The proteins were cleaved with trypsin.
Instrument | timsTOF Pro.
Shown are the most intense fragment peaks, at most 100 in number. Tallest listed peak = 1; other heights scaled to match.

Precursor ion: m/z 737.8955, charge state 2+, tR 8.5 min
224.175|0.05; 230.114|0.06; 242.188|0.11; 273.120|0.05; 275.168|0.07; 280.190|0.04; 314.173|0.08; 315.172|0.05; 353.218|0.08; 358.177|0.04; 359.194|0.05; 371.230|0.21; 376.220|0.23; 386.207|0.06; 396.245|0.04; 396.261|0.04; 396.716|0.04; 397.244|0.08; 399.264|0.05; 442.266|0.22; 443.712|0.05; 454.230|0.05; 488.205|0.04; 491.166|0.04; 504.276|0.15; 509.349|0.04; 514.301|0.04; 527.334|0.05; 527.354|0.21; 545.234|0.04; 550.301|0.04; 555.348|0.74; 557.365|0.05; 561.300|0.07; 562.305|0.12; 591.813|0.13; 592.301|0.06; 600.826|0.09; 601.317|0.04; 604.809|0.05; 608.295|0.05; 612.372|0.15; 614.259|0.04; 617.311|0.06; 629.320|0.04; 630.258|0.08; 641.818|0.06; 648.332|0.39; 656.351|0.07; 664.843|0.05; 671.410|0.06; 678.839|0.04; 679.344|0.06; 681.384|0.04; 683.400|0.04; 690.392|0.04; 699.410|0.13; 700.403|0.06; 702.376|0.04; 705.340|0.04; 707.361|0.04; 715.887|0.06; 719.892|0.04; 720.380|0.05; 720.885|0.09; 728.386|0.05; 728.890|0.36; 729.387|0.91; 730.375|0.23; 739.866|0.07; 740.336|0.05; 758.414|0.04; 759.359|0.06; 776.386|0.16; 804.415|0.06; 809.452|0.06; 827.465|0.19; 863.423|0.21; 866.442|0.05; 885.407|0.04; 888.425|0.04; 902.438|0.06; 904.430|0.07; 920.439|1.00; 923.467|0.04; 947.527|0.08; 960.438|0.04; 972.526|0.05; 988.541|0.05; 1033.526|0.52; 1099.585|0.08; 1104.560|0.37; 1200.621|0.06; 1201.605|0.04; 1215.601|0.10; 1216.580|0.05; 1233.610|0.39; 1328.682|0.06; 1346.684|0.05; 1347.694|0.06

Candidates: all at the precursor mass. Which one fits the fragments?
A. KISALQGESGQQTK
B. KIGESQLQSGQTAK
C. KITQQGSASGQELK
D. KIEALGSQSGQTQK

KIEALGSQSGQTQK, listed as D.

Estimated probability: 99%
Identified fragments: b2-H2O (224.18), int QT (230.11), b2 (242.19), int GSQ (273.12), y2 (275.17), int IEA (314.17), b3-H2O (353.22), y3-NH3 (359.19), b3 (371.23), y3 (376.22), int LGSQ (386.21), b4 (442.27), y4 (504.28), a5 (527.35), b11 2+ (550.30), b5 (555.35), y5 (561.30), b12-H2O 2+ (591.81), b12-NH3 2+ (592.30), b12 2+ (600.83), y12-H2O 2+ (608.30), b6 (612.37), y12 2+ (617.31), y6 (648.33), b13 2+ (664.84), a7 (671.41), b7-H2O (681.38), b7 (699.41), precursor-H2O 2+ (728.89), precursor-NH3 2+ (729.39), y7-NH3 (759.36), y7 (776.39), b8-H2O (809.45), b8 (827.47), y8 (863.42), y9-H2O (902.44), y9 (920.44), y10 (1033.53), b11 (1099.59), y11 (1104.56), b12 (1200.62), y12-H2O (1215.60), y12-NH3 (1216.58), y12 (1233.61), b13 (1328.68), y13 (1346.68), y13 isotope (1347.69)